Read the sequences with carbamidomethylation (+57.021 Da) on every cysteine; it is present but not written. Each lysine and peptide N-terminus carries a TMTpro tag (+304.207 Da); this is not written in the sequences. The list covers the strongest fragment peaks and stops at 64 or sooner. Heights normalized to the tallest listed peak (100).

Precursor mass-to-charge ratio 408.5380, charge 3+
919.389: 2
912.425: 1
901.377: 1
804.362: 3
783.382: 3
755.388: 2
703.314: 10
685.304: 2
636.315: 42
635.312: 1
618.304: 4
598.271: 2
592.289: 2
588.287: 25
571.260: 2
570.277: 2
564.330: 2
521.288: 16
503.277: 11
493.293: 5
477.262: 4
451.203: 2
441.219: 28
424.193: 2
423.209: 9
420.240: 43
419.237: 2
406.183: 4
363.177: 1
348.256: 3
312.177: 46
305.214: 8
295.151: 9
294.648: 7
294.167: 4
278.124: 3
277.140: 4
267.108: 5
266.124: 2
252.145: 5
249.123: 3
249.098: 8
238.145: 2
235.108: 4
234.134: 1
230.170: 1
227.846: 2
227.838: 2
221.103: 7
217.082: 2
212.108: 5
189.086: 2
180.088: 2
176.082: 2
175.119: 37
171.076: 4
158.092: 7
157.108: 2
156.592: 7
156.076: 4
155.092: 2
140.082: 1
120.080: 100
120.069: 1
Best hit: DTDFEHR (99%)
Mods: only the fixed ones
Chemical formula: C46[13C]7H79N13[15N]2O18
Explained intensity: 86%
Bond coverage: 6 of 6
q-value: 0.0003
Organism: Homo sapiens
Observed mass: 1222.592 Da
Annotation:
919.389: 2 (?)
912.425: 1 (b5)
901.377: 1 (?)
804.362: 3 (y6)
783.382: 3 (b4)
755.388: 2 (a4)
703.314: 10 (y5)
685.304: 2 (y5-H2O)
636.315: 42 (b3)
635.312: 1 (?)
618.304: 4 (b3-H2O)
598.271: 2 (?)
592.289: 2 (?)
588.287: 25 (y4)
571.260: 2 (y4-NH3)
570.277: 2 (y4-H2O)
564.330: 2 (?)
521.288: 16 (b2)
503.277: 11 (b2-H2O)
493.293: 5 (a2)
477.262: 4 (?)
451.203: 2 (?)
441.219: 28 (y3)
424.193: 2 (y3-NH3)
423.209: 9 (y3-H2O)
420.240: 43 (b1)
419.237: 2 (?)
406.183: 4 (?)
363.177: 1 (?)
348.256: 3 (?)
312.177: 46 (y2)
305.214: 8 (tag ion)
295.151: 9 (y2-NH3)
294.648: 7 (y4^2+)
294.167: 4 (y2-H2O)
278.124: 3 (?)
277.140: 4 (?)
267.108: 5 (EH internal)
266.124: 2 (?)
252.145: 5 (?)
249.123: 3 (?)
249.098: 8 (EH-H2O internal)
238.145: 2 (?)
235.108: 4 (y5^3+)
234.134: 1 (?)
230.170: 1 (?)
227.846: 2 (?)
227.838: 2 (?)
221.103: 7 (?)
217.082: 2 (TD internal)
212.108: 5 (y3-H2O^2+)
189.086: 2 (TD-CO internal)
180.088: 2 (?)
176.082: 2 (?)
175.119: 37 (y1)
171.076: 4 (?)
158.092: 7 (y1-NH3)
157.108: 2 (y1-H2O)
156.592: 7 (y2^2+)
156.076: 4 (?)
155.092: 2 (?)
140.082: 1 (?)
120.080: 100 (F immonium)
120.069: 1 (?)

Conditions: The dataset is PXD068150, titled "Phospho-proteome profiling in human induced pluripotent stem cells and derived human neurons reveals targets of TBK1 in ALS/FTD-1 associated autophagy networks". Species sampled: Homo sapiens. Experimental condition: method: TMTpro 18-plex, Orbitrap HCD MS2. The proteins were cleaved with trypsin. Fragment ions were generated by HCD.